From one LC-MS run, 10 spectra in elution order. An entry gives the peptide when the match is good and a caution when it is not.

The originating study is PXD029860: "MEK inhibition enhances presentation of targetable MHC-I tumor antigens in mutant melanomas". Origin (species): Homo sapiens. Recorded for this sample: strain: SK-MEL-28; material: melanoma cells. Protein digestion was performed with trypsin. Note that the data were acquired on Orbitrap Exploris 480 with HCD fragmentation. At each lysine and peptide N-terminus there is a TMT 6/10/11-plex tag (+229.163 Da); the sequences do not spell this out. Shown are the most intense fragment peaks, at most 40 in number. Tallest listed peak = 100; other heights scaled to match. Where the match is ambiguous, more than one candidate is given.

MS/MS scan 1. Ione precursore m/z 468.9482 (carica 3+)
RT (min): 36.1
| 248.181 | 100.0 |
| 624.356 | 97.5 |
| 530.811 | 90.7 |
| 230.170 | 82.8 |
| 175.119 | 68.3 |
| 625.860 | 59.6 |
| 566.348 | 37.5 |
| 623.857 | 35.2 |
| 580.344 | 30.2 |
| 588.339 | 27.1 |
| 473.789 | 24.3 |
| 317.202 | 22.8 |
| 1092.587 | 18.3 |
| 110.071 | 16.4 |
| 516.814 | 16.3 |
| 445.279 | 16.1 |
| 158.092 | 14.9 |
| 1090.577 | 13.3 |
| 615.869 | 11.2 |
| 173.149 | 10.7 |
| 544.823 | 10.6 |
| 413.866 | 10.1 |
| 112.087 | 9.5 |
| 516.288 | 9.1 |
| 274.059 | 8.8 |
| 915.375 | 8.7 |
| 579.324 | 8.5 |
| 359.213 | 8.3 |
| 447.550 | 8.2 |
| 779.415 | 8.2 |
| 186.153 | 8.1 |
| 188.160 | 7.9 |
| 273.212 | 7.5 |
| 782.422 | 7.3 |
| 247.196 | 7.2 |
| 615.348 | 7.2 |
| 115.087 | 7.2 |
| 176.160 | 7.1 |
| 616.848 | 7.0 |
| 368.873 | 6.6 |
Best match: SSQKGNVAR
Match confidence: 0.85
Precursor mass error: -1.6 ppm
Intensity explained: 41%
Bond coverage: 6 of 8
From protein: Uncharacterized protein C9orf85 (C9orf85, Q96MD7)
Assignments: 112.087: R-17 immonium; 158.092: y1-17; 175.119: y1; 230.170: tag ion; 317.202: b1; 445.279: b4^2+; 473.789: b5^2+; 516.288: y5; 530.811: b6^2+; 544.823: y8^2+; 580.344: b7^2+; 615.869: b8^2+

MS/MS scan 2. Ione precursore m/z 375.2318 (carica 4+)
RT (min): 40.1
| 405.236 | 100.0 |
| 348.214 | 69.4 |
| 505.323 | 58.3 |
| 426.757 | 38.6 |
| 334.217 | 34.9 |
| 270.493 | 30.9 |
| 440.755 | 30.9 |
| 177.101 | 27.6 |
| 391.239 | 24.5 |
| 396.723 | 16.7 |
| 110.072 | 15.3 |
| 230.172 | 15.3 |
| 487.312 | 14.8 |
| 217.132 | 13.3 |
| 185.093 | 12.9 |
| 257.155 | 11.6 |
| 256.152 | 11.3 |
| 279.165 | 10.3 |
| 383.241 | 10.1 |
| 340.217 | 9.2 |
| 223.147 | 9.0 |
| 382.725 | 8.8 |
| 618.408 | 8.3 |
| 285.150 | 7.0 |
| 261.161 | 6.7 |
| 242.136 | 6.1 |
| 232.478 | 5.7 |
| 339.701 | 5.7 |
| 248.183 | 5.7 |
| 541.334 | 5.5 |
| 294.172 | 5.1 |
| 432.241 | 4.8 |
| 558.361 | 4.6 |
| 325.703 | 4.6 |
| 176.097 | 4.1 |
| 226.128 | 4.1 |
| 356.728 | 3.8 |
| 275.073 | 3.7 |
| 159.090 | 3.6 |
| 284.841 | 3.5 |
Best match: RTAHNAIEK
Match confidence: 0.85
Precursor mass error: +10.1 ppm
Intensity explained: 59%
Bond coverage: 5 of 8
From protein: Sterol regulatory element-binding protein 1 (SREBF1, P36956)
Assignments: 110.072: H immonium; 230.172: tag ion; 232.478: b4^3+; 270.493: b5^3+; 294.172: b6^3+; 339.701: b4-17^2+; 348.214: b4^2+; 396.723: b5-17^2+; 405.236: b5^2+; 432.241: b6-17^2+; 440.755: b6^2+; 487.312: y2-18; 505.323: y2; 541.334: b3-17; 558.361: b3; 618.408: y3

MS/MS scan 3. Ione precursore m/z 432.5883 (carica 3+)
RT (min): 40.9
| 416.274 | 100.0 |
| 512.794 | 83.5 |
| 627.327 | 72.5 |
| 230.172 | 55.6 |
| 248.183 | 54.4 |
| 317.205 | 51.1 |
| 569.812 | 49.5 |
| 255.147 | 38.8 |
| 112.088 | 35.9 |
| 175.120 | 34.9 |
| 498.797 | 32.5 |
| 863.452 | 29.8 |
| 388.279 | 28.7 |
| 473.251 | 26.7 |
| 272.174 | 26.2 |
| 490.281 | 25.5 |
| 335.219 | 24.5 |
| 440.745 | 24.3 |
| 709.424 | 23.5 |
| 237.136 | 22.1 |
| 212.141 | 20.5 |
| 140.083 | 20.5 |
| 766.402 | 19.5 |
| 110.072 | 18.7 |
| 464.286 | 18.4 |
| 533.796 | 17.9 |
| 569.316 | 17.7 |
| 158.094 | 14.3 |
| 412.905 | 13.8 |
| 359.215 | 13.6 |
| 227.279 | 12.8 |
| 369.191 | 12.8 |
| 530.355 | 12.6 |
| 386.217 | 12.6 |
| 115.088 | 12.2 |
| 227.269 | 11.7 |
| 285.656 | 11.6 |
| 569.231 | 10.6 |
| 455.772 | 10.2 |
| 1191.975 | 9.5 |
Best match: SVPRGPSNPR
Match confidence: 0.99
Precursor mass error: +9.4 ppm
Intensity explained: 67%
Bond coverage: 8 of 9
From protein: Cytospin-B (SPECC1, Q5M775)
Assignments: 112.088: R-17 immonium; 158.094: y1-17; 175.120: y1; 230.172: tag ion; 255.147: y2-17; 272.174: y2; 285.656: y5^2+; 317.205: b1; 335.219: b4^2+; 369.191: y3-17; 386.217: y3; 388.279: a2; 416.274: b2; 440.745: y8^2+; 455.772: b7^2+; 473.251: y4; 490.281: y9^2+; 512.794: b8^2+; 627.327: y6; 709.424: b5-17; 766.402: y7-17; 863.452: y8-17

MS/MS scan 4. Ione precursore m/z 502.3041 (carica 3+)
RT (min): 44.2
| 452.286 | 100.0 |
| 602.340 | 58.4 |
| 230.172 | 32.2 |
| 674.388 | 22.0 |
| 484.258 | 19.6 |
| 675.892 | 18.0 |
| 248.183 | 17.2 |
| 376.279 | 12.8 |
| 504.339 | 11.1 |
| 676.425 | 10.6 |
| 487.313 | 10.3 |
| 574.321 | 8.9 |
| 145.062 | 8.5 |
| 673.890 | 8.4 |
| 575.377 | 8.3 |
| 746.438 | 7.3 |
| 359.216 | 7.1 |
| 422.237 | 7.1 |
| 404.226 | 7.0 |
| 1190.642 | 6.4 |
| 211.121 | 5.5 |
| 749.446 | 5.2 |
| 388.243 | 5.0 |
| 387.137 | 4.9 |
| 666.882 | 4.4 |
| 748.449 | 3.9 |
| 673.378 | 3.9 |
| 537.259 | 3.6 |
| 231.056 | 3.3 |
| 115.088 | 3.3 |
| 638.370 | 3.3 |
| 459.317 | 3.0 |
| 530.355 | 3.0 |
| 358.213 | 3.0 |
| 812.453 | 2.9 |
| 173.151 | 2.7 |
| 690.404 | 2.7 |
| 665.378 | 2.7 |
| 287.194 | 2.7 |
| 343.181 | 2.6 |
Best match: GTVDARTAQK
Match confidence: 0.99
Precursor mass error: +8.6 ppm
Intensity explained: 58%
Bond coverage: 9 of 9
From protein: Plectin (PLEC, Q15149)
Assignments: 230.172: tag ion; 287.194: b1; 376.279: y1; 388.243: b2; 452.286: y6^2+; 459.317: a3; 487.313: b3; 504.339: y2; 575.377: y3; 602.340: b4; 673.378: b5; 676.425: y4; 812.453: b6-17

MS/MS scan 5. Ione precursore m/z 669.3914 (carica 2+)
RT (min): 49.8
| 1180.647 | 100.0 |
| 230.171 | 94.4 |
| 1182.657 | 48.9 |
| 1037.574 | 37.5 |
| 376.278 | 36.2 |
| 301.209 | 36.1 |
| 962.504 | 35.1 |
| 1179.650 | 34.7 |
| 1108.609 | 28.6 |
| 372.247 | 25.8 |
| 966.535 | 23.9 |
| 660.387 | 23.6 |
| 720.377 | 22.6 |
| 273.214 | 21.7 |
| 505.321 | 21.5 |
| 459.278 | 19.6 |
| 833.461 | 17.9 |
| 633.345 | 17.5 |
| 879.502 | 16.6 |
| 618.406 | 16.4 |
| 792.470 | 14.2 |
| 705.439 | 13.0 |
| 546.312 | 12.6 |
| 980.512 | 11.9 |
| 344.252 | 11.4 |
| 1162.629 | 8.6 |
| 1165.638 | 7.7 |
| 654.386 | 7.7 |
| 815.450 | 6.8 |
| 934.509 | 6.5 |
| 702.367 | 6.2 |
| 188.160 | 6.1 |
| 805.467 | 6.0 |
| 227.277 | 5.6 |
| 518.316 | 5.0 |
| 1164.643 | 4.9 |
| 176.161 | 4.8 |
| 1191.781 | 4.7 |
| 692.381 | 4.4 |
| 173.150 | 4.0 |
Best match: none found

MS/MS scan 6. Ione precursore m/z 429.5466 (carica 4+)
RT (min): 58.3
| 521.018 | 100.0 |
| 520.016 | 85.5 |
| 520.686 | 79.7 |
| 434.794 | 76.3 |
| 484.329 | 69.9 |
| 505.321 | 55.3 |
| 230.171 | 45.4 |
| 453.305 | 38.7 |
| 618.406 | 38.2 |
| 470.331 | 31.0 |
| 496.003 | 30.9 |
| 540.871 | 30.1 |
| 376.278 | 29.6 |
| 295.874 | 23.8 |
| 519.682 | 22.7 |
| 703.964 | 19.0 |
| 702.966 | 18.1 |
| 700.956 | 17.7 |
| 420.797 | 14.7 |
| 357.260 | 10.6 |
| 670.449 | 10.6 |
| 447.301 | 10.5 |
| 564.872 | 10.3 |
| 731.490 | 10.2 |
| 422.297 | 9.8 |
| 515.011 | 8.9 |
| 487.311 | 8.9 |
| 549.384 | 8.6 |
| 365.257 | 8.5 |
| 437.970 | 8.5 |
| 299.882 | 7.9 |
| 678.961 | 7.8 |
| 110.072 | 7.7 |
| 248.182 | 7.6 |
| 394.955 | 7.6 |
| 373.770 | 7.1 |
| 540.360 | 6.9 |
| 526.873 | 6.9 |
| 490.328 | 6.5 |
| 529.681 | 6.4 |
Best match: KAARVIIEK
Match confidence: 0.95
Precursor mass error: +7.9 ppm
Intensity explained: 43%
Bond coverage: 7 of 8
From protein: Small ribosomal subunit protein eS17 (RPS17, P08708)
Assignments: 230.171: tag ion; 295.874: b4^3+; 365.257: b3^2+; 376.278: y1; 434.794: b4-17^2+; 447.301: b8^3+; 484.329: b5-17^2+; 487.311: y2-18; 505.321: y2; 540.871: b6-17^2+; 549.384: b6^2+; 564.872: y8^2+; 618.406: y3; 670.449: b8^2+; 731.490: y4

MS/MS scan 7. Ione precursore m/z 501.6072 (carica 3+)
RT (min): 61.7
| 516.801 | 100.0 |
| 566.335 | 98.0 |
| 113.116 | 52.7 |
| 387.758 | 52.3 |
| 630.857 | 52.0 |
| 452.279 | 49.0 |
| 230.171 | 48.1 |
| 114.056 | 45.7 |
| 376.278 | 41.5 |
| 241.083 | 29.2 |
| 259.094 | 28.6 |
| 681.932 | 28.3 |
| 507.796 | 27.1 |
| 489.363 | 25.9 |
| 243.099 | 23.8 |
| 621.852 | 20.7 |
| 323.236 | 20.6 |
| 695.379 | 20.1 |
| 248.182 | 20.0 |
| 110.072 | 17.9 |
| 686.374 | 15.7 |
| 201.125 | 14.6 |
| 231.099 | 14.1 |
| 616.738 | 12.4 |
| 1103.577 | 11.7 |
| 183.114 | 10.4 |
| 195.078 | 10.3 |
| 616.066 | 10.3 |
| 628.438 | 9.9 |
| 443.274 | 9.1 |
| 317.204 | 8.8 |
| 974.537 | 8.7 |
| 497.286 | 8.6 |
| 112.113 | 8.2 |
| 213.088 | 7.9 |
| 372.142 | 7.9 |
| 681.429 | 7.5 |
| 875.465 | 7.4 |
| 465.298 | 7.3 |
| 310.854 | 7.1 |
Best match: none found

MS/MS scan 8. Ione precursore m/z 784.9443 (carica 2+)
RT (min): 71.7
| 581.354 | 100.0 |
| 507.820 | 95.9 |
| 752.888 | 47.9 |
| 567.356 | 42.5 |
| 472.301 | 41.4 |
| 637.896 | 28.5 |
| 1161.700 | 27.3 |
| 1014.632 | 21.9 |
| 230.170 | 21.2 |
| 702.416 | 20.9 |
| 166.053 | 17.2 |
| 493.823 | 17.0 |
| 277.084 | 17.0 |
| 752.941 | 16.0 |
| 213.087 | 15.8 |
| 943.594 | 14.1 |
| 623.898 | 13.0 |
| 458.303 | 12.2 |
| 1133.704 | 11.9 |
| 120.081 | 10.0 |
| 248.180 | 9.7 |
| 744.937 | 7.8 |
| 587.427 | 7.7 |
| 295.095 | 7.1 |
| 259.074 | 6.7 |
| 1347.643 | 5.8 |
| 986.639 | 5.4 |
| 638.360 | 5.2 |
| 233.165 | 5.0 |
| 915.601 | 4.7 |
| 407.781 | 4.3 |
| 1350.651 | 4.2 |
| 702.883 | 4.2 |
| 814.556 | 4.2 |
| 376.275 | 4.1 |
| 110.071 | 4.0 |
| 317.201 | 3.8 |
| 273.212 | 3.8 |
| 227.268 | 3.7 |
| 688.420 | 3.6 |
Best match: no reliable match

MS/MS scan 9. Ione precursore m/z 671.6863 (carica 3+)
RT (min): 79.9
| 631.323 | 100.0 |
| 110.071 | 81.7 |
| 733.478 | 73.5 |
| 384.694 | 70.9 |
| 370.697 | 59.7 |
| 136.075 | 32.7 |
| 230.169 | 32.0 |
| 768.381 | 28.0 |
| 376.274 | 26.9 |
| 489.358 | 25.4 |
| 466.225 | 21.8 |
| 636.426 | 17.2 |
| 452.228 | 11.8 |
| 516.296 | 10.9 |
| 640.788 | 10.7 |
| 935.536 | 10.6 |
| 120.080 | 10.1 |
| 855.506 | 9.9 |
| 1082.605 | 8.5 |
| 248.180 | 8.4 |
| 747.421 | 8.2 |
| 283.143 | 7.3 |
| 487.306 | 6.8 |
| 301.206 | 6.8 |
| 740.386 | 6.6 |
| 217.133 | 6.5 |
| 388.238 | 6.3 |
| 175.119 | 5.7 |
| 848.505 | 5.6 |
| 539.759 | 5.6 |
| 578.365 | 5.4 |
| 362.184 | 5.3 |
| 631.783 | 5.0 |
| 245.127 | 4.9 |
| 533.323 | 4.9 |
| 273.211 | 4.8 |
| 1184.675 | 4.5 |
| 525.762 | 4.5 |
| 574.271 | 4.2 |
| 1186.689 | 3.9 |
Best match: unknown

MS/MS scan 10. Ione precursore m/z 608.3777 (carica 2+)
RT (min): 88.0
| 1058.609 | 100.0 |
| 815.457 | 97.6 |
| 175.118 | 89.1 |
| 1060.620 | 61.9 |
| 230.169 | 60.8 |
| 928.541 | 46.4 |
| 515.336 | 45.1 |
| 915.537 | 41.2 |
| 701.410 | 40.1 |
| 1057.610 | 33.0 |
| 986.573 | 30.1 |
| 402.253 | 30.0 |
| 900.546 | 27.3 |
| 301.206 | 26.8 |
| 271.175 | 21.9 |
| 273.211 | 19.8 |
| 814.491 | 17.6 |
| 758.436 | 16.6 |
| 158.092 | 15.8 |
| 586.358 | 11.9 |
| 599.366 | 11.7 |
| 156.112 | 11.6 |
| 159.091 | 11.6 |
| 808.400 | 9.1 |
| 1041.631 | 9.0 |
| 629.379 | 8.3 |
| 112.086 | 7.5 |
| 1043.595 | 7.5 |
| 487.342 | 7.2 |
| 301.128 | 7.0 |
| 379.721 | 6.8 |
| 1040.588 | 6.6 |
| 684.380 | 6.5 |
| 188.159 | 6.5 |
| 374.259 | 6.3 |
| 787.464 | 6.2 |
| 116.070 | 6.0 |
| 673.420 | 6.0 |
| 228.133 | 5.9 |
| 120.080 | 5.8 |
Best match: ATLWGGLLR
Match confidence: 0.98
Precursor mass error: +5.8 ppm
Intensity explained: 69%
Bond coverage: 8 of 8
From protein: Transmembrane protein 9B (TMEM9B, Q9NQ34)
Assignments: 112.086: R-17 immonium; 158.092: y1-17; 159.091: W immonium; 175.118: y1; 228.133: GGL internal; 230.169: tag ion; 271.175: y2-17; 273.211: a1; 301.128: WGG internal; 301.206: b1; 374.259: a2; 402.253: b2; 487.342: a3; 515.336: b3; 599.366: precursor-18^2+; 673.420: a4; 684.380: y6-17; 701.410: b4; 758.436: b5; 787.464: a6; 814.491: y7; 815.457: b6; 900.546: a7; 915.537: y8; 928.541: b7; 1041.631: b8